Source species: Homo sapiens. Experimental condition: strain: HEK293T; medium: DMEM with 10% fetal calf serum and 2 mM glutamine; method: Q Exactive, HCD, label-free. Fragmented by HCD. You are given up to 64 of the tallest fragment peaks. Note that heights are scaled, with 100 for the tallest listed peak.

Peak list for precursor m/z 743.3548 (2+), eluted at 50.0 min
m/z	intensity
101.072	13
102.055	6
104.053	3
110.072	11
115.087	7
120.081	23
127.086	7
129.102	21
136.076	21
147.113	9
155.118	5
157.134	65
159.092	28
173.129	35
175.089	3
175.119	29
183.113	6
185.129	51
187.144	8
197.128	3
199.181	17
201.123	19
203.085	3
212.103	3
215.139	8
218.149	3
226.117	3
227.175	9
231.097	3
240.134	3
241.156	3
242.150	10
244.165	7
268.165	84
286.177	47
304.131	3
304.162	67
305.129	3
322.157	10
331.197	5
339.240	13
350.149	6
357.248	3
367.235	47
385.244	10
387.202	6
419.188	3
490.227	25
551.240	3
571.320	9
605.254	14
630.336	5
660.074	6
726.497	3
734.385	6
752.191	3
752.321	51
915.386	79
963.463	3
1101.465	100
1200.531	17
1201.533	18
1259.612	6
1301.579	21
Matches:
  AITVWYFDADER | 0.99
Chemical formula: C69H96N16O21; Theoretical neutral mass: 1484.6936 Da; Precursor error: +1.0 ppm; From protein: Egl nine homolog 1 (EGLN1, Q9GZT9); Species: Homo sapiens; Measured neutral mass: 1484.695 Da; Order not shown by the fragments: A1-I2
Fragment matches: E immonium = 102.06; F immonium = 120.08; Y immonium = 136.08; a2+ = 157.13; W immonium = 159.09; TV-CO internal = 173.13; y1+ = 175.12; TV-H2O internal = 183.11; b2+ = 185.13; IT-CO internal = 187.14; IT-H2O internal = 197.13; TV internal = 201.12; IT internal = 215.14; b3-H2O+ = 268.17; b3+ = 286.18; y2+ = 304.16; WY-CO internal = 322.16; WY internal = 350.15; a4+ = 357.25; b4-H2O+ = 367.24; b4+ = 385.24; TVW internal = 387.20; y3+ = 419.19; y4+ = 490.23; y8++ = 551.24; b5+ = 571.32; y5+ = 605.25; b6+ = 734.39; y6+ = 752.32; y7+ = 915.39; y8+ = 1101.47; y9+ = 1200.53; y9+ iso1 = 1201.53; y10+ = 1301.58